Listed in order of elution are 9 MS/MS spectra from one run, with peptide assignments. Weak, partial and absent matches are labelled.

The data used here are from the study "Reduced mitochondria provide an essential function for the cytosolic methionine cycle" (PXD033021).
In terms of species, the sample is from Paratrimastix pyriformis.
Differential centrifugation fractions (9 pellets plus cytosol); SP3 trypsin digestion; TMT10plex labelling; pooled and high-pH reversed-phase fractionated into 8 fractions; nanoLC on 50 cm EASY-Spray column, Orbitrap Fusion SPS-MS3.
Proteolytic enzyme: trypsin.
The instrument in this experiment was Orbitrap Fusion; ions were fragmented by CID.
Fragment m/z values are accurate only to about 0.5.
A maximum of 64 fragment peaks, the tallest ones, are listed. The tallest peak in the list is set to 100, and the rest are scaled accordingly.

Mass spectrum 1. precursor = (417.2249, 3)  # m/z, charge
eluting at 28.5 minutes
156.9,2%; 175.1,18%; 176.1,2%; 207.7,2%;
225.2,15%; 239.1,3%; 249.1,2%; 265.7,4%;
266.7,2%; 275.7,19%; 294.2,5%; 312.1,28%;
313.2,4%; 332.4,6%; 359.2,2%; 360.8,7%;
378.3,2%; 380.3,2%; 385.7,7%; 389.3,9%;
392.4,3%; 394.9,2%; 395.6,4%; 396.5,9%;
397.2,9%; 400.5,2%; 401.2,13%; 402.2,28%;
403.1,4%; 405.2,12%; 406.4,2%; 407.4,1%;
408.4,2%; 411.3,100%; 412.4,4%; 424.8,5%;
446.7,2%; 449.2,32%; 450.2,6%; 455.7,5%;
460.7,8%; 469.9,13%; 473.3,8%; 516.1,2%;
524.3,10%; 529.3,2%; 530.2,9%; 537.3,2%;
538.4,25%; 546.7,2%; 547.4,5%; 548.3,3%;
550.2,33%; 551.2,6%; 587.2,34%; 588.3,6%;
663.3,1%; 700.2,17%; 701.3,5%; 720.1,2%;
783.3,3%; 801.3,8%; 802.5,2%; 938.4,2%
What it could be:
  [TMT6plex]-GN[Deamidated]AGGLTHHR (prob. 0.98)
Modified residues: a TMT 6/10/11-plex tag on the N-terminus and deamidation on N2
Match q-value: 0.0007
Source protein: Large ribosomal subunit protein uL15 (PAPYR_1399, A0ABQ8UV06)
Observed mass: 1248.653 Da
Assigned peaks: 411.3 is parent-H2O+++; 587.2 is b5; 550.2 is y4; 449.2 is y3; 312.1 is y2; 402.2 is b2; 538.4 is b9++; 275.7 is y4++; 175.1 is y1; 700.2 is b6; 225.2 is y3++; 469.9 is b8++; 401.2 is b7++; 389.3 is y7++; 530.2 is b4; 801.3 is b7; 460.7 is b8-H2O++; 360.8 is y6++; 588.3 is b5 isotope; 551.2 is y4 isotope; 450.2 is y3 isotope; 332.4 is y5++; 701.3 is b6 isotope; 424.8 is y8++; 403.1 is b2 isotope; 938.4 is b8; 802.5 is b7 isotope; 663.3 is y5

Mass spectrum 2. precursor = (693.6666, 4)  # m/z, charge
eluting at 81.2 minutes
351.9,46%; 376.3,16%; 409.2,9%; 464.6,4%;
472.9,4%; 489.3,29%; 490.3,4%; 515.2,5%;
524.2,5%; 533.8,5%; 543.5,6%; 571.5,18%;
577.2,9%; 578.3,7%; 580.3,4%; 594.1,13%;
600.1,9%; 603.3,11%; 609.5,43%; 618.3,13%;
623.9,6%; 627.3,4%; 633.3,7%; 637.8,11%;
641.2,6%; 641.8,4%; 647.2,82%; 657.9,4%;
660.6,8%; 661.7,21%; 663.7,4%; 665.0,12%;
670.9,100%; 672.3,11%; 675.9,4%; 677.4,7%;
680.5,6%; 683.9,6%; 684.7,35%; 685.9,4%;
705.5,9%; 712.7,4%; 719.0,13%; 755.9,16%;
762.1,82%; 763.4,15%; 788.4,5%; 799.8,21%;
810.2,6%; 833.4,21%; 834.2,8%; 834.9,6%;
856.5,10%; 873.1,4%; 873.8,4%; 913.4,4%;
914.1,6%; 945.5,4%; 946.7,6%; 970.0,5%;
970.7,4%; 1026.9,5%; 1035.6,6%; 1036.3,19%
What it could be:
  [TMT6plex]-K[TMT6plex]N[Deamidated]DAK[TMT6plex]PAGQINIAGSEIK[TMT6plex] (prob. 0.95)
Modified residues: a TMT 6/10/11-plex tag on the N-terminus, a TMT 6/10/11-plex tag on K1, deamidation on N2, a TMT 6/10/11-plex tag on K5 and a TMT 6/10/11-plex tag on K18
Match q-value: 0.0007
Source protein: Dual adapter for phosphotyrosine and 3-phosphotyrosine and 3-phosphoinositide (PAPYR_9244, A0ABQ8UCJ1)
Observed mass: 2770.637 Da
Assigned peaks: 670.9 is b13+++ or y11-H2O++; 647.2 is b12+++; 762.1 is y5 or b16+++; 351.9 is b2++; 609.5 is b11+++; 489.3 is y2; 799.8 is b9++ or b17+++; 833.4 is y6; 571.5 is b10+++; 376.3 is y1; 618.3 is y3; 719.0 is b15+++; 856.5 is b10++; 705.5 is y4; 409.2 is b3++; 946.7 is y7; 1035.6 is y16++; 490.3 is y2 isotope; 913.4 is b11++

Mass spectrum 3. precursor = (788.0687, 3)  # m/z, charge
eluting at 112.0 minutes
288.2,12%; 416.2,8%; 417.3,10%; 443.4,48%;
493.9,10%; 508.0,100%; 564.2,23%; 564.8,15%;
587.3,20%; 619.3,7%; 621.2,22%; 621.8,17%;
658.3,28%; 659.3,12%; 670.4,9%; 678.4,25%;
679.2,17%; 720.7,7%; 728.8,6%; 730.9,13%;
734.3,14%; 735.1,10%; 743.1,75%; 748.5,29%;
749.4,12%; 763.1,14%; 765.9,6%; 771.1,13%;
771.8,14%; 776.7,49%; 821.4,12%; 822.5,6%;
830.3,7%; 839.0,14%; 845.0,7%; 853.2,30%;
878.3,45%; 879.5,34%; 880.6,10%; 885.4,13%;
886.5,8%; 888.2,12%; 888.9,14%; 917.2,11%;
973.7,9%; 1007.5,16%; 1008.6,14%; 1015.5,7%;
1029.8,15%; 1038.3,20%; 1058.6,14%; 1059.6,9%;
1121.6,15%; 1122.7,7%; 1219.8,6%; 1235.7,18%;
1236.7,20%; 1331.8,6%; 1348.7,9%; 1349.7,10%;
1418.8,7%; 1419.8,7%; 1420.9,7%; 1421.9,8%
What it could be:
  [TMT6plex]-EFLEHELNNEGYAGLELR (prob. 0.99)
Modified residues: a TMT 6/10/11-plex tag on the N-terminus
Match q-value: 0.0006
Source protein: 40S ribosomal protein S3 (PAPYR_4798, A0ABQ8ULE9)
Observed mass: 2361.184 Da
Assigned peaks: 508.0 is b6++; 743.1 is b10++; 443.4 is b5++; 878.3 is y8; 853.2 is b12++; 748.5 is b4; 658.3 is y6; 678.4 is b9++; 564.2 is b7++; 587.3 is y5; 1038.3 is b16++; 1235.7 is y11; 1007.5 is y9; 1121.6 is y10; 888.9 is b13++; 771.8 is b11++; 885.4 is b5; 749.4 is b4 isotope; 288.2 is y2; 659.3 is y6 isotope; 821.4 is y7; 917.2 is b14++; 417.3 is y3; 1348.7 is y12; 973.7 is b15++; 886.5 is b5 isotope; 1122.7 is y10 isotope; 619.3 is b3; 1331.8 is y12-NH3; 822.5 is y7 isotope

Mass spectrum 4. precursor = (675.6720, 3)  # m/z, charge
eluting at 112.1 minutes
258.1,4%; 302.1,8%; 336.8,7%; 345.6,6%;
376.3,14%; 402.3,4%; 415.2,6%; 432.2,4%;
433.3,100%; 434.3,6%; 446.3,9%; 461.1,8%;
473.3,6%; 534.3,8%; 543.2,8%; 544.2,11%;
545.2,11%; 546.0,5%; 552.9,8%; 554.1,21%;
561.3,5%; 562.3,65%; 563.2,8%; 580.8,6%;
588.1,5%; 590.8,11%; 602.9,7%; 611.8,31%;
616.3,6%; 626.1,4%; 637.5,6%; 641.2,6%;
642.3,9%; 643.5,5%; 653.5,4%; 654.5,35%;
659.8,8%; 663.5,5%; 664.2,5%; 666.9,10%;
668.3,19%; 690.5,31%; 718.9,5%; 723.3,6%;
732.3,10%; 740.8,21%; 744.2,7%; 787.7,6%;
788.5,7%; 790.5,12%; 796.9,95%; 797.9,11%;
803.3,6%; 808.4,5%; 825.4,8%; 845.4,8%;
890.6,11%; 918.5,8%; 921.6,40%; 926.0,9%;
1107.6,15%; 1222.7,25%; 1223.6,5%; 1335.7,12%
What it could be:
  [TMT6plex]-DTSC[Carbamidomethyl]N[Deamidated]LWDLQEGK[TMT6plex] (prob. 0.95)
Modified residues: a TMT 6/10/11-plex tag on the N-terminus, carbamidomethylation on C4, deamidation on N5 and a TMT 6/10/11-plex tag on K13
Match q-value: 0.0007
Source protein: Guanine nucleotide-binding protein (PAPYR_234, A0ABQ8UVT2)
Observed mass: 2023.994 Da
Assigned peaks: 433.3 is y2; 796.9 is b11++; 562.3 is y3; 921.6 is b6; 690.5 is y4; 611.8 is b8++; 1222.7 is b8; 554.1 is b7++; 668.3 is b9++; 1107.6 is b7; 376.3 is y1; 790.5 is y11++ or b5-H2O; 1335.7 is b9; 666.9 is y9++; 732.3 is b10++; 446.3 is b2; 825.4 is b12++; 918.5 is y6; 461.1 is b6++; 563.2 is y3 isotope; 552.9 is y7++; 602.9 is b8-H2O++; 434.3 is y2 isotope; 1223.6 is b8 isotope; 808.4 is b5; 402.3 is y5++

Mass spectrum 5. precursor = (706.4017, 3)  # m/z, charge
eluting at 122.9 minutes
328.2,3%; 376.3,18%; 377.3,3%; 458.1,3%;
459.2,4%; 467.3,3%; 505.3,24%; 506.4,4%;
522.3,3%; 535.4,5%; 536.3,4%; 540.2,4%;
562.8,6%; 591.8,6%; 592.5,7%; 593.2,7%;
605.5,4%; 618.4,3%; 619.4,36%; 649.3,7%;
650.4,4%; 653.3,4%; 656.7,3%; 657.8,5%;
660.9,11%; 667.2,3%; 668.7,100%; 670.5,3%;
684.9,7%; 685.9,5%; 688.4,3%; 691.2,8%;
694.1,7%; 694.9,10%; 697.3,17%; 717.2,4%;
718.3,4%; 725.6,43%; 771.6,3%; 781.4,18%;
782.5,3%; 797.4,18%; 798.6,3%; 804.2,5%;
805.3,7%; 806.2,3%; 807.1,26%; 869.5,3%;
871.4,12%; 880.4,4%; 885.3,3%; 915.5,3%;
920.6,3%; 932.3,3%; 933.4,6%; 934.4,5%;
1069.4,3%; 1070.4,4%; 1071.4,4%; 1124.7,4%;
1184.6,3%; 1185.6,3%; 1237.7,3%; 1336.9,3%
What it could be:
  [TMT6plex]-GATPGLAPDDLVLYEK[TMT6plex] (prob. 0.99)
Modified residues: a TMT 6/10/11-plex tag on the N-terminus and a TMT 6/10/11-plex tag on K16
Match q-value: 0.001
Source protein: 26S proteasome regulatory subunit 6B (PAPYR_3139, A0ABQ8UPX1)
Observed mass: 2116.183 Da
Assigned peaks: 668.7 is b12++; 725.6 is b13++; 619.4 is b11++; 807.1 is b14++; 505.3 is y2; 376.3 is y1; 781.4 is y4; 797.4 is b7; 871.4 is b15++ or y14-H2O++; 660.9 is y9++; 562.8 is b10++; 1124.7 is b10; 459.2 is b3; 506.4 is y2 isotope; 377.3 is y1 isotope; 798.6 is b7 isotope; 1237.7 is b11; 782.5 is y4 isotope

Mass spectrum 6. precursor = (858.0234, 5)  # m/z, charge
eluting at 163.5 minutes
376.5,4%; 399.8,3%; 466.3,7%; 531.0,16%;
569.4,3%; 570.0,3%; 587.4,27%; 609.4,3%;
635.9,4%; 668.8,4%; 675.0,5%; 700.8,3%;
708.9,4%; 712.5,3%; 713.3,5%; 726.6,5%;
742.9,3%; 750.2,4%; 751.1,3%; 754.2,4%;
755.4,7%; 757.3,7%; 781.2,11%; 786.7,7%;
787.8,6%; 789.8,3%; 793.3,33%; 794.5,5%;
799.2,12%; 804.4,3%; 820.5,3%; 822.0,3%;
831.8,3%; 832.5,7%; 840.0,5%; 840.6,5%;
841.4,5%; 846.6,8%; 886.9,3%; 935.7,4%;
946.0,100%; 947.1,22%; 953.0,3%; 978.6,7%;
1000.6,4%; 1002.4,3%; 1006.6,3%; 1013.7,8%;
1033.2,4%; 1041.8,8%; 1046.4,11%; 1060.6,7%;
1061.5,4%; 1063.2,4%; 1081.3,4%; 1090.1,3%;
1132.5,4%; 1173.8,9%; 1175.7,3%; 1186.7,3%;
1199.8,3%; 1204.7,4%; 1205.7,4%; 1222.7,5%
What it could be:
  [TMT6plex]-AVSMTLVELPTANPAQAVTASIPLPNEAMC[Carbamidomethyl]PDDQSTC[Carbamidomethyl]R isolated at M+1 (prob. 0.85)
  none of these (prob. 0.15)
Modified residues: a TMT 6/10/11-plex tag on the N-terminus, carbamidomethylation on C30 and carbamidomethylation on C37
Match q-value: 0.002
Source protein: Uncharacterized protein (PAPYR_5575, A0ABQ8UHA3)
Observed mass: 4285.081 Da (M+1 peak)
Assigned peaks: 946.0 is y16++; 587.4 is b9++; 531.0 is b8++; 1046.4 is y18++; 1173.8 is b9; 978.6 is y8; 1060.6 is b8; 832.5 is b6; 1061.5 is b8 isotope

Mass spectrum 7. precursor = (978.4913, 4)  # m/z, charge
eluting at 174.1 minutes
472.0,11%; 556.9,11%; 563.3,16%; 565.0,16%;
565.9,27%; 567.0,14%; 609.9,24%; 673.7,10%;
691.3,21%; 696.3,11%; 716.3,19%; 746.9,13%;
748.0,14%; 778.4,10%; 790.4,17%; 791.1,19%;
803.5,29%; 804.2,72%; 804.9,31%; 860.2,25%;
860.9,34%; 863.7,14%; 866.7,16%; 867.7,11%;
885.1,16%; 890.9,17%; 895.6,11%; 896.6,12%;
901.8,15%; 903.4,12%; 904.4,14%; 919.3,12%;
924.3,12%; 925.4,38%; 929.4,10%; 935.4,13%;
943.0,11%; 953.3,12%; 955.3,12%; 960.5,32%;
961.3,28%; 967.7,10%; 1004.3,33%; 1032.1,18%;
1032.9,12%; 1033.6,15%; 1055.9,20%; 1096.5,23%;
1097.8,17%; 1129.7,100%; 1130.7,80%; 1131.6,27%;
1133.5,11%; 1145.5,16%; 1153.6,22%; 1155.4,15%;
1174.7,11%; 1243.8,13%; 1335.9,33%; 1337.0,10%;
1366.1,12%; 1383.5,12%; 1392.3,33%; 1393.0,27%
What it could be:
  [TMT6plex]-GTAQQ[Deamidated]PEIYFQLLEASNNEYAALPEIVQEQMR (prob. 0.45)
  [TMT6plex]-GTAQ[Deamidated]QPEIYFQLLEASNNEYAALPEIVQEQMR (prob. 0.40)
  none of these (prob. 0.15)
These differ only in where the modification sits.
Observed mass: 3909.936 Da
Assigned peaks, taking the likeliest candidate: 1129.7 is y9; 1130.7 is y9 isotope; 804.2 is b12++; 925.4 is b7-NH3 or b14++; 1004.3 is b16++; 1096.5 is y19++; 691.3 is y5; 716.3 is b5; 1032.1 is y18++; 790.4 is y6; 563.3 is y4; 903.4 is y7; 924.3 is b7-H2O; 953.3 is y16++

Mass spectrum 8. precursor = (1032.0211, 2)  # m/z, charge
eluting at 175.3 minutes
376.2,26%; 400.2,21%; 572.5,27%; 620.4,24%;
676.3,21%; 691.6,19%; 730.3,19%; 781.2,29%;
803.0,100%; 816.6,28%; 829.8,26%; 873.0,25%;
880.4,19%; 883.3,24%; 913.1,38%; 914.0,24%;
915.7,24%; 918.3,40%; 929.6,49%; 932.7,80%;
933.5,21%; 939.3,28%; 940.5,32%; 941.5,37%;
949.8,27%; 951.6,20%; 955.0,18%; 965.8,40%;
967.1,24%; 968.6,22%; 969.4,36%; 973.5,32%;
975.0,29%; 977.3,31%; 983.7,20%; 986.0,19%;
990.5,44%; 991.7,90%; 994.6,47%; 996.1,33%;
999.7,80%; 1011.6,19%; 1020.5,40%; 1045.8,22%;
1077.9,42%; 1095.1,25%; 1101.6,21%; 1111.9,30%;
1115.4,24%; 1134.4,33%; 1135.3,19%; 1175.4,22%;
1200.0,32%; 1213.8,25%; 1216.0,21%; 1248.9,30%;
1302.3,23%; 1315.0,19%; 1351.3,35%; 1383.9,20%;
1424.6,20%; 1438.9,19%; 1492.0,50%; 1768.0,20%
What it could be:
  [TMT6plex]-VVDFNDASGPFLLYNY (prob. 0.65)
  none of these (prob. 0.35)
Observed mass: 2062.028 Da
Assigned peaks: 1492.0 is b12; 929.6 is y7; 990.5 is b7; 1077.9 is b8; 973.5 is b7-NH3; 572.5 is y4; 1213.8 is b10-H2O; 1768.0 is b14

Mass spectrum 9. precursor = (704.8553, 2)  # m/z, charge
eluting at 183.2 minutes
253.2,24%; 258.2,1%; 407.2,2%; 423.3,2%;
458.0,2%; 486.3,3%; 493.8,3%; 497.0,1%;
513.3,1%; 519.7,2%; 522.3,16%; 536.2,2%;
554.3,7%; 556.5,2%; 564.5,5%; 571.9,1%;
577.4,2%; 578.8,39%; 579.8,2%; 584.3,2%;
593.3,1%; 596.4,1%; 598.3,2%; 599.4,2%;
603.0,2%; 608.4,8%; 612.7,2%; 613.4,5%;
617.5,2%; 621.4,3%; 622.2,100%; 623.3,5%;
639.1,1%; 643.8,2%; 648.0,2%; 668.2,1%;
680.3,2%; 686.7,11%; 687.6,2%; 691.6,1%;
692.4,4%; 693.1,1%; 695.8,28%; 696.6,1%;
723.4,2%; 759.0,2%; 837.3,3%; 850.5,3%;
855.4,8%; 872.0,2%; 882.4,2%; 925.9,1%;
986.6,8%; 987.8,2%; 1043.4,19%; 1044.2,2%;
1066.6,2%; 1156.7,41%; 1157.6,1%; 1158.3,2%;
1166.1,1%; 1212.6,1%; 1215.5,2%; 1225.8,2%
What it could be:
  [TMT6plex]-LDFSYMGLSF (prob. 0.99)
Modified residues: a TMT 6/10/11-plex tag on the N-terminus
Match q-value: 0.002
Source protein: CUB domain-containing protein (PAPYR_7798, A0ABQ8UGP8)
Observed mass: 1407.696 Da
Assigned peaks: 1156.7 is b8; 695.8 is parent-H2O++; 253.2 is y2; 1043.4 is b7; 986.6 is b6; 855.4 is b5; 554.3 is y5; 692.4 is b4; 837.3 is b5-H2O; 1066.6 is y9; 423.3 is y4; 536.2 is y5-H2O; 987.8 is b6 isotope; 1157.6 is b8 isotope